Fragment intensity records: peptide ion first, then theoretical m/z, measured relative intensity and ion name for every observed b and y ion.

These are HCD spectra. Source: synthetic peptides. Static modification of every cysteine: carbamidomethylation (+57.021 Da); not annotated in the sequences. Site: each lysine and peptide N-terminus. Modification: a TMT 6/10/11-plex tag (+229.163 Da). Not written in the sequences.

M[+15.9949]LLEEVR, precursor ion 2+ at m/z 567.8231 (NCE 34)
175.119	330	y1
274.187	999	y2
377.206	40	b1
403.230	140	y3
490.290	50	b2
532.273	40	y4
603.374	60	b3
645.357	60	y5
732.416	90	b4
758.441	100	y6
861.459	250	b5
960.527	30	b6

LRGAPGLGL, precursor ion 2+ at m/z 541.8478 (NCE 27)
132.102	130	y1
189.123	549	y2
302.207	90	y3
314.211	100	b4++
362.737	90	b5++
391.248	110	b6++
447.790	999	b7++
456.282	709	y5
476.301	899	b8++
499.355	120	b2
527.319	170	y6
627.414	350	b4
894.572	330	b7

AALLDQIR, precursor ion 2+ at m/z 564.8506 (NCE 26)
175.119	270	y1
288.203	30	y2
301.207	150	b1
372.244	90	b2
416.262	909	y3
485.328	140	b3
531.289	40	y4
598.413	170	b4
644.373	50	y5
713.440	999	b5
757.457	70	y6
828.494	180	y7
841.498	300	b6
954.582	190	b7